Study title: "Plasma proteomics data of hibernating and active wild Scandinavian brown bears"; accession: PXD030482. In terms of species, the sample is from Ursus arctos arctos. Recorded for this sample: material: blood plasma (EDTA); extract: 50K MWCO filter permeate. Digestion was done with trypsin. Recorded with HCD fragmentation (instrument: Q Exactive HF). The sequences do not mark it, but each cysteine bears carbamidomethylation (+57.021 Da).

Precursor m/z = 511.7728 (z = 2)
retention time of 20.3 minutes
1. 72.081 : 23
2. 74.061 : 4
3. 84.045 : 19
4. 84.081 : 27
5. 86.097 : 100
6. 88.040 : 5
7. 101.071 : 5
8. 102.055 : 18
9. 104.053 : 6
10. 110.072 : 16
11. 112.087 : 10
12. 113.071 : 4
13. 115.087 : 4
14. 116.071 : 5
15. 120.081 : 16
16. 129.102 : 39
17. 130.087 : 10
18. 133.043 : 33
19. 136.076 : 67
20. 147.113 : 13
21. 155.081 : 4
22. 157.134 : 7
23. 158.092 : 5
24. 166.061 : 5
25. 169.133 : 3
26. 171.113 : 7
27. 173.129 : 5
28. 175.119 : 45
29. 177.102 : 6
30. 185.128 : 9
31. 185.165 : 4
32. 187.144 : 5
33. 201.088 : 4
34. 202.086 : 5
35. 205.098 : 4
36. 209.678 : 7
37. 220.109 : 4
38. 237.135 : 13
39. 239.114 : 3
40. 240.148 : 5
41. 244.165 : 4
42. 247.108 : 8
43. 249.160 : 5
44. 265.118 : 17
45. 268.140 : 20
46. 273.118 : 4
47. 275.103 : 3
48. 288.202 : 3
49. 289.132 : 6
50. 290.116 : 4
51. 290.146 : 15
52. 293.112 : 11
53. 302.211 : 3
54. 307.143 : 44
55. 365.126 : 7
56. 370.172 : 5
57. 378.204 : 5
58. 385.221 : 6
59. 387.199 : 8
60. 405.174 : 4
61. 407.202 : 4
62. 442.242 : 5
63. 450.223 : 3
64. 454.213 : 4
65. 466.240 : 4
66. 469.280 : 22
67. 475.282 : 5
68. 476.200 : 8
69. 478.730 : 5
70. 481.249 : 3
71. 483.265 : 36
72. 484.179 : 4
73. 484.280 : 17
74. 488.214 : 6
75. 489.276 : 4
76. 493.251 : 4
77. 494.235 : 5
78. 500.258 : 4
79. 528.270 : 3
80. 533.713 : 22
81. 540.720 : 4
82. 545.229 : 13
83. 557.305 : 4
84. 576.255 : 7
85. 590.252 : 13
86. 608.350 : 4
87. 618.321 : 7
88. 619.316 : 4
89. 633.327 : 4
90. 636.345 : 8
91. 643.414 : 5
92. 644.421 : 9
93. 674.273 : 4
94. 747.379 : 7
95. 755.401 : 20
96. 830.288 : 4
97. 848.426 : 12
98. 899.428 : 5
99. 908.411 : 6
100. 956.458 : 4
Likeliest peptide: (+26)-GSPKSHIDR (confidence 0.30)
Neutral mass: 1021.531 Da
Assigned peaks: imm. L/I 86.097 | y1 175.119 | b5 483.265 | imm. K-17 84.081 | y6 755.401 | b1 84.045 | imm. H 110.072 | y2 290.146 | b8 848.426 | imm. R-17 112.087 | y3-18 385.221 | y1-17 158.092 | imm. D 88.040 | y2-17 273.118